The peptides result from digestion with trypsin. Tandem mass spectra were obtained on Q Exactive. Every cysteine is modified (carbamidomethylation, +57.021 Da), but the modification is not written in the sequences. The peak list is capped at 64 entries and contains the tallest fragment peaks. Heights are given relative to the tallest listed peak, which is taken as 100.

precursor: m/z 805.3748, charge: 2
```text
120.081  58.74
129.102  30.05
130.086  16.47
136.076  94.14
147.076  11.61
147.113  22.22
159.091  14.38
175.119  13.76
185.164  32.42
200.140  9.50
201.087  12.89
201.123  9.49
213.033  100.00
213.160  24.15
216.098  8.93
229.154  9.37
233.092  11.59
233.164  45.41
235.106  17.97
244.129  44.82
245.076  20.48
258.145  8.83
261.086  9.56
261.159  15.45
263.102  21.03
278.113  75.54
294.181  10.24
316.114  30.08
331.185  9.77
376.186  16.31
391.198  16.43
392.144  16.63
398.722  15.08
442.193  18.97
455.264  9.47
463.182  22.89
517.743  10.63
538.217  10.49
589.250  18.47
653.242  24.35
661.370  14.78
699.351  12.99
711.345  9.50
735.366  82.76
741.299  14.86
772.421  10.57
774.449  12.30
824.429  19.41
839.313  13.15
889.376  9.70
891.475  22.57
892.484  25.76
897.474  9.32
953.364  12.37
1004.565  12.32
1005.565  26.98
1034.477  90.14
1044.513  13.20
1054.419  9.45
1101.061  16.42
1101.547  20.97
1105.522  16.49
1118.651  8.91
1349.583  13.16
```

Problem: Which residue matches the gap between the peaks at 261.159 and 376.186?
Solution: The distance between the peaks is 115.027, which fits the residue mass of aspartate (D), 115.027.

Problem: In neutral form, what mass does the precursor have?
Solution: The value is 1608.735 Da, the product of (m/z − 1.00728) and 2.

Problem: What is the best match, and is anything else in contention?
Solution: IFDEAPSDPTQDFK
Certainty: near certain
Not ruled out: -

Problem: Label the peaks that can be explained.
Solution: 120.081 Imm-F | 129.102 y_1-H2O | 130.086 y_1-NH3 | 147.113 y_1 | 233.164 a_2 | 261.159 b_2 | 294.181 y_2 | 316.114 internal DEA | 376.186 b_3 | 391.198 y_3-H2O | 392.144 internal FDE | 442.193 internal DPTQ | 463.182 internal FDEA | 517.743 y_9 2+ | 735.366 y_6 | 1034.477 y_9 | 1105.522 y_10 | 1349.583 y_12

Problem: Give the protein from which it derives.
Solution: Ubiquitin carboxyl-terminal hydrolase (usp5, Q1MT86), residues 359 to 372.

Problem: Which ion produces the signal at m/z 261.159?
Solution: m/z 261.159 represents b_2, namely the first 2 residues (IF), charge 1+.

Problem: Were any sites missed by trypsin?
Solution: The peptide contains none.

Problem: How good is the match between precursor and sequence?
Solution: Compared with the calculated m/z (805.3727), the error amounts to +2.7 ppm.